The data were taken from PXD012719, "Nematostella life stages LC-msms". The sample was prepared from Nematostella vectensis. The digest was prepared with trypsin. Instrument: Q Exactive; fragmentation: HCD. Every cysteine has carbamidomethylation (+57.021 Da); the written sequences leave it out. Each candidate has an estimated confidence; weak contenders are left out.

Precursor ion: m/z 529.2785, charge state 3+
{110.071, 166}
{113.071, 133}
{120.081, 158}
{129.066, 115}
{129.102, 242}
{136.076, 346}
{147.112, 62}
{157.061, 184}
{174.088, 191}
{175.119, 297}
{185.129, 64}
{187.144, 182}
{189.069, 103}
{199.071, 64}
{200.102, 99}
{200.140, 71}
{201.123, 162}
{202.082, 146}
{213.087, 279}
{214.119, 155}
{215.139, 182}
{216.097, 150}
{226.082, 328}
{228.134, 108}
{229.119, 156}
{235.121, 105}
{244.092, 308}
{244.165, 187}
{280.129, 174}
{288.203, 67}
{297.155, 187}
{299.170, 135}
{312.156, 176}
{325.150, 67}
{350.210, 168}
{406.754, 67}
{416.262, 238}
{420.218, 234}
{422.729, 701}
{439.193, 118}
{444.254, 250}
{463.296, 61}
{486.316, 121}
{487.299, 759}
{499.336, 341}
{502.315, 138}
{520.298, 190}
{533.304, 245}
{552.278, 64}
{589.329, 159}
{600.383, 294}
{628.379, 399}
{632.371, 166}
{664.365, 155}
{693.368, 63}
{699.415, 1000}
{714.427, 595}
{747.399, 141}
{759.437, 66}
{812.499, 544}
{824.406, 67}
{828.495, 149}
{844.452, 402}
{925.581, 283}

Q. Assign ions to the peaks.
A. 147.112 [y1]; 244.165 [y2]; 499.336 [y4]; 628.379 [y5]; 699.415 [y6]; 350.210 [y6²⁺]; 812.499 [y7]; 406.754 [y7²⁺]; 925.581 [y8]; 463.296 [y8²⁺]; 202.082 [b2]; 129.102 [y1-H2O]; 174.088 [a2]

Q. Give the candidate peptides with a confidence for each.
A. {"NSDNTEIIAEVRPK": "99%"}
Probably mixed in: LTPDVISTGR/2 at m/z 529.80, with 175.119 [y1]; 215.139 [b2]; 420.218 [y4]; 533.304 [y5]; 632.371 [y6]; 747.399 [y7]; 844.452 [y8]